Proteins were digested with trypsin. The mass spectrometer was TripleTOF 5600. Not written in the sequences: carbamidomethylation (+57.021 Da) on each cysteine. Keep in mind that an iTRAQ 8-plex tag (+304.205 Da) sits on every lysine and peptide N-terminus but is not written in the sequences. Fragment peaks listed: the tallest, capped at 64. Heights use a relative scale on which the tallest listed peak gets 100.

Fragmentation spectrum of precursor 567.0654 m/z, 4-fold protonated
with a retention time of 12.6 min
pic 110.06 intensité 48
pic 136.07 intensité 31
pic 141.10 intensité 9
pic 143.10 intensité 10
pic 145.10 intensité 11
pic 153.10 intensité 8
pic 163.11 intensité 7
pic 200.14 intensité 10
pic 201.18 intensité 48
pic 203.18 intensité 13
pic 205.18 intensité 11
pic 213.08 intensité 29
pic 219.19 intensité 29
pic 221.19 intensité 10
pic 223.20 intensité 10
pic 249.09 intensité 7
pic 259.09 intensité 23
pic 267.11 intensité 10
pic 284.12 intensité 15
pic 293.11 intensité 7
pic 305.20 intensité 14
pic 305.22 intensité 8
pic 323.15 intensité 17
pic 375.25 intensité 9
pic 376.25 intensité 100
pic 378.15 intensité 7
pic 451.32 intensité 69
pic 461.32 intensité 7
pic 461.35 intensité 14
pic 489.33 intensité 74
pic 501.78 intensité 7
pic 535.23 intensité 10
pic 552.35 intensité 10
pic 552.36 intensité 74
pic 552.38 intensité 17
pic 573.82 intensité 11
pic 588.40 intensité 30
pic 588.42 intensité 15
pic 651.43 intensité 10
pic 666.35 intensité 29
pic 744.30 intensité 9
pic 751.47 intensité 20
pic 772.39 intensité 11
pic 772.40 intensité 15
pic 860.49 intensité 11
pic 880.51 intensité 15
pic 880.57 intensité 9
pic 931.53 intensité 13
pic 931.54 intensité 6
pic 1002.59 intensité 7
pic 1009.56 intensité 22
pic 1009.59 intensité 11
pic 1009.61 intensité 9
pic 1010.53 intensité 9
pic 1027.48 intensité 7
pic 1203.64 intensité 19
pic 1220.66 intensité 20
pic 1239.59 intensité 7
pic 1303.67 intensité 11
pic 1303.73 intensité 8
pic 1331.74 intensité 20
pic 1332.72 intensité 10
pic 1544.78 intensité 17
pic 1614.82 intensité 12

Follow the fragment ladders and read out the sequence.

The 4+ precursor at m/z 567.0654 corresponds to a neutral mass of 2264.232 Da.

y series read C-terminus first; origin at water plus a proton (19.018):
y1 451.32: +432.30 = K(+304.21)
y2 552.36: +101.04 = T
y3 651.43: +99.07 = V
Last y -> MH+ (whole peptide): 1613.81 = residues not identified by this step

b ions read from the N-terminal end; the starting point is a proton (1.007):
b1 376.25: +375.24 = A with the terminal +304.21
b2 489.33: +113.08 = L/I
b3 588.40: +99.07 = V
b4 751.47: +163.07 = Y
b5 880.51: +129.04 = E
b6 1009.56: +129.05 = E
b8 1203.64: +194.08 = a mass that would fit G + H
b 1614.82: +411.18 = residues not identified by this step
Remainder from the last b ion to MH+ minus water: 632.41 = residues not identified by this step

Putting the steps together: ALVYEE[gap 194.08][gap 411.18]VTK. This is not a full sequence. Each L may be isoleucine.

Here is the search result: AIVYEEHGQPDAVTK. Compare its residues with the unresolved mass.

HG accounts for the 194.08 gap (calc. 194.080).
QPDA accounts for the 411.18 gap (calc. 411.175).
Peptide mass: 2264.226 Da (calculated).

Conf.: secure
Peak assignments: [(451.32, "y1"), (552.36, "y2"), (651.43, "y3"), (376.25, "b1"), (489.33, "b2"), (588.40, "b3"), (751.47, "b4"), (880.51, "b5"), (1009.56, "b6"), (573.82, "b7++"), (1203.64, "b8"), (666.35, "b9++"), (772.39, "b11++"), (1614.82, "b12"), (461.35, "a2"), (259.09, "EE internal"), (284.12, "PDA internal"), (293.11, "YE internal"), (323.15, "HGQ internal")]